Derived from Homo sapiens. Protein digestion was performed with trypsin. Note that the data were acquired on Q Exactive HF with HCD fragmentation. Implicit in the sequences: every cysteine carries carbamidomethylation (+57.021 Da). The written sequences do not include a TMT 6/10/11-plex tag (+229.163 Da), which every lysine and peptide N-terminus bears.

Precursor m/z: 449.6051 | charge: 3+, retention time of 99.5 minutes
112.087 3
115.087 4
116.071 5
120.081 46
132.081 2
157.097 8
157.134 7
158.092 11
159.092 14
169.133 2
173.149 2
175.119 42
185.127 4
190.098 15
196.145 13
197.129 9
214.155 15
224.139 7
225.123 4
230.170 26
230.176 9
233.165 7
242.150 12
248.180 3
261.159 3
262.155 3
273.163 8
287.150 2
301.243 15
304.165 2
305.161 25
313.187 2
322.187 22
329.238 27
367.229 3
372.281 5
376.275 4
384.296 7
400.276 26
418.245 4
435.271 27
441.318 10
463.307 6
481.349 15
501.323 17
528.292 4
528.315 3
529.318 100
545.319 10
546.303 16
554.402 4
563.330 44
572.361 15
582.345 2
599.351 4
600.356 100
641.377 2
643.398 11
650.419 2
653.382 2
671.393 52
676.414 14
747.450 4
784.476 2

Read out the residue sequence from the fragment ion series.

The precursor has m/z 449.6051 and charge 3+, which gives a neutral mass of 1345.793 Da.

For the y series, read from the C-terminus and start from water plus a proton (19.018):
y1 175.119: +156.101 = R
y2 322.187: +147.068 = F
y3 435.271: +113.084 = L/I
y4 563.330: +128.059 = Q
y5 676.414: +113.084 = L/I
y6 747.450: +71.036 = A
Delta mass, final y ion to intact peptide (MH+): 599.35 = unidentified residues

The b ladder begins at 1.007 (a proton) and is read from the N-terminus:
b1 329.238: +328.231 = V with the terminal +229.16
b2 400.276: +71.038 = A
b3 529.318: +129.042 = E
b4 600.356: +71.038 = A
b5 671.393: +71.037 = A
b6 784.476: +113.083 = L/I

Sequence matched: VAEAAIQIFR (theoretical mass 1345.792 Da). The steps do not tell L from I, so the letters chosen there are not shown by the ladders.

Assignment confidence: 99%
Assigned peaks: 112.087 R-NH3 immonium; 120.081 F immonium; 157.134 internal-AI-CO; 158.092 y1-NH3; 175.119 y1; 185.127 internal-AI; 214.155 internal-IQ-CO; 230.170 whole tag; 233.165 internal-IF-CO; 242.150 internal-IQ; 261.159 internal-IF; 301.243 a1; 305.161 y2-NH3; 313.187 internal-AIQ; 322.187 y2; 329.238 b1; 372.281 a2; 400.276 b2; 418.245 y3-NH3; 435.271 y3; 501.323 a3; 529.318 b3; 545.319 y4-H2O; 546.303 y4-NH3; 563.330 y4; 572.361 a4; 582.345 b4-H2O; 600.356 b4; 643.398 a5; 653.382 b5-H2O; 671.393 b5; 676.414 y5; 747.450 y6; 784.476 b6